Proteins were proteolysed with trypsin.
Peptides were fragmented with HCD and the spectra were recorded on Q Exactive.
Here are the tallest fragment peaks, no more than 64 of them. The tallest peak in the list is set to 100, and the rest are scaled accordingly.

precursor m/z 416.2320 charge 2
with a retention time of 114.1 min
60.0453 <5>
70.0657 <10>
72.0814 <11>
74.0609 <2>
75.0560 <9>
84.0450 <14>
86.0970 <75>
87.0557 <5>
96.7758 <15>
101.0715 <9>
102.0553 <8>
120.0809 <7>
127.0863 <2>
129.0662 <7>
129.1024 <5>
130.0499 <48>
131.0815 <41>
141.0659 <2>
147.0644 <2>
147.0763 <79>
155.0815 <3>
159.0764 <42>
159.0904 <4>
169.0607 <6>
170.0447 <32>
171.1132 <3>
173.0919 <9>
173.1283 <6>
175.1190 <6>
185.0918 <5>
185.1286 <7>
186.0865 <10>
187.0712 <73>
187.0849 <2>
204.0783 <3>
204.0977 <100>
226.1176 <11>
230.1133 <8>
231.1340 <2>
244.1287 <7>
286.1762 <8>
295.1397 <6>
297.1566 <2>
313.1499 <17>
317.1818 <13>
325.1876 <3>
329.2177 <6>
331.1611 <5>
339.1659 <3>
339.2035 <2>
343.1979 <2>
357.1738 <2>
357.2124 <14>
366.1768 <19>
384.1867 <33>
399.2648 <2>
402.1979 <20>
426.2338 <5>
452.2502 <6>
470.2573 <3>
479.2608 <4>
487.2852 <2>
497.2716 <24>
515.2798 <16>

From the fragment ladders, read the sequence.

The uncharged mass of the precursor at m/z 416.2320 (2+) is 830.449 Da.

y ladder (C-terminus first), start = water + proton (19.018):
y1 147.0763: +128.0585 = Q
y2 204.0977: +57.0214 = G
y3 317.1818: +113.0841 = L/I
Last y -> MH+ (whole peptide): 514.27 = an unread stretch

Take a proton (1.007) as the start and read the b series from the N-terminus:
b2 159.0764: +158.0691 = maybe A + S, or G + T; order not shown
b3 230.1133: +71.0369 = A
b4 331.1611: +101.0478 = T
b5 402.1979: +71.0368 = A
b6 515.2798: +113.0819 = L/I
From: last b ion; to: whole peptide (MH+ - H2O); difference: 298.17 = an unread stretch

So far the sequence reads [158.0691 Da]ATALLGQ, with masses in place of the unread parts. L = Leu or Ile.

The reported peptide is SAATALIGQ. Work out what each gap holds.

158.0691 Da is SA, whose residues add up to 158.069.
Its calculated mass is 830.450 Da, and the precursor gives 830.449.

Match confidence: 99%
Peak annotations:
m/z 60.0453: a1
m/z 74.0609: immonium T
m/z 84.0450: immonium Q-NH3
m/z 86.0970: immonium L/I
m/z 101.0715: immonium Q
m/z 129.0662: y1-H2O
m/z 130.0499: y1-NH3
m/z 131.0815: a2
m/z 141.0659: b2-H2O
m/z 147.0763: y1
m/z 155.0815: int. AT-H2O
m/z 159.0764: b2
m/z 171.1132: int. IG
m/z 173.0919: int. AT
m/z 185.1286: int. AL
m/z 186.0865: y2-H2O
m/z 187.0712: y2-NH3
m/z 204.0977: y2
m/z 226.1176: int. AAT-H2O
m/z 230.1133: b3
m/z 244.1287: int. AAT
m/z 286.1762: int. TAL
m/z 313.1499: b4-H2O
m/z 317.1818: y3
m/z 331.1611: b4
m/z 357.2124: int. ATAL
m/z 384.1867: b5-H2O
m/z 402.1979: b5
m/z 487.2852: a6
m/z 497.2716: b6-H2O
m/z 515.2798: b6